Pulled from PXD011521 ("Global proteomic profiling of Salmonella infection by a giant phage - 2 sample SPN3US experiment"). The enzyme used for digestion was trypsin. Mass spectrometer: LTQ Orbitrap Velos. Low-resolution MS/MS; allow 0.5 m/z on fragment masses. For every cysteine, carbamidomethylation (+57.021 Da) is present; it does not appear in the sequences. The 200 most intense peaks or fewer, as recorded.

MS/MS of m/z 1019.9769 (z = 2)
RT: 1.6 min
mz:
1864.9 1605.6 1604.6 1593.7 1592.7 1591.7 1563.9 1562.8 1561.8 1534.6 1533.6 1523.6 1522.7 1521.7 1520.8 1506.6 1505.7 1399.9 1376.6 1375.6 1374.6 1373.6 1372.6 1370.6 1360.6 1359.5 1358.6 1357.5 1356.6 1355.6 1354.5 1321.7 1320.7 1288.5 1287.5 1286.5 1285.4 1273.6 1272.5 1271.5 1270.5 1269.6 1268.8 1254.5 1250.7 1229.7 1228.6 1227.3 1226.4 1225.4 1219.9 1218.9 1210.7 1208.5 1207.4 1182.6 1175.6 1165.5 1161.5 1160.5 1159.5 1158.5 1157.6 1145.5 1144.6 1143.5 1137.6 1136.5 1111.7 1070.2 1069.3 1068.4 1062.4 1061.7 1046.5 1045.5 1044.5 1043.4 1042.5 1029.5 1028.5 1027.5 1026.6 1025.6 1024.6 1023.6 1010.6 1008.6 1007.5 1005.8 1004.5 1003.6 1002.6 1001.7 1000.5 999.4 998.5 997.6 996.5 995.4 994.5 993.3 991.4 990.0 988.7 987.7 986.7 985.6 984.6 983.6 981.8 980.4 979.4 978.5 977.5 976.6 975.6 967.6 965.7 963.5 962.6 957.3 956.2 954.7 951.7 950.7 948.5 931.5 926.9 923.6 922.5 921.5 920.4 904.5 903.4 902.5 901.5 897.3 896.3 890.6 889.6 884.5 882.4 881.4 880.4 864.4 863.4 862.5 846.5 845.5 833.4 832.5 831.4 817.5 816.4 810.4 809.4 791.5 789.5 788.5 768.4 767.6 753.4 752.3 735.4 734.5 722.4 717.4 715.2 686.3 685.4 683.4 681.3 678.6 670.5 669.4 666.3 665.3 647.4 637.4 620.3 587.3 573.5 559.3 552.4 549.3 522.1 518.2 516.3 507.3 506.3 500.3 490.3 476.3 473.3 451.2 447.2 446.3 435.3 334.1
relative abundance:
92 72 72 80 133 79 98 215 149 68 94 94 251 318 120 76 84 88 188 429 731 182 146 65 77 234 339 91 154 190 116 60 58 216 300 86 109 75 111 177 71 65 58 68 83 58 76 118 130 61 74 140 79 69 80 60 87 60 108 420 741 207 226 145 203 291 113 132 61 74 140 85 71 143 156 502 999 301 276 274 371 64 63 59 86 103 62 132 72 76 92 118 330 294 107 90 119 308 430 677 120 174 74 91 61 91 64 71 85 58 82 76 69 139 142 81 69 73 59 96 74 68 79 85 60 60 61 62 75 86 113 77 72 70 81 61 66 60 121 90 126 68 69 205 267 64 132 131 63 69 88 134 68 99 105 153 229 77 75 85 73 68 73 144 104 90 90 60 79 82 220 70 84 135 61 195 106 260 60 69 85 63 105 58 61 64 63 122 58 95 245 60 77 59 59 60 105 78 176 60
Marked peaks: y3+ +FIR 435.3, y4+ +A 506.3, y5+ +Y 669.4, y6+ +F 816.4, y7+ +D 931.5, y8+ +P(+15.99) 1044.5, y9+ +D 1159.5, y10+ +Q 1287.5, y11+ +S 1374.6, y12+ +F 1521.7, y13+ +A 1592.7, y16++ +FAD 963.5, b4+ 447.2, b5+ +A 518.2, b6+ +F 665.3, b7+ +S 752.3, b8+ +Q 880.4, b9+ +D 995.4, b12+ +P(+15.99)DF 1370.6, b13+ +Y 1533.6, b14+ +A 1604.6, b16+ +FI 1864.9, y8-H2O+ 1026.6, y8-NH3+ 1027.5, y10-H2O+ 1269.6, y10-NH3+ 1270.5, b5-H2O+ 500.3, b6-H2O+ 647.4, b8-NH3+ 863.4, b9-H2O+ 977.5, a5+ 490.3, a6+ 637.4, a13+ 1505.7, y4+ 13C 507.3, b6+ 13C 666.3, y5+ 13C 670.5, b7+ 13C 753.4, b8-NH3+ 13C 864.4, b9+ 13C 996.5, y8+ 13C 1045.5, y9+ 13C 1160.5, y10+ 13C 1288.5, y11+ 13C 1375.6, y12+ 13C 1522.7, b13+ 13C 1534.6, y13+ 13C 1593.7, b14+ 13C 1605.6
Likeliest peptide: LFADAFSQDP(+15.99)DFYAFIR (toss-up, 60%)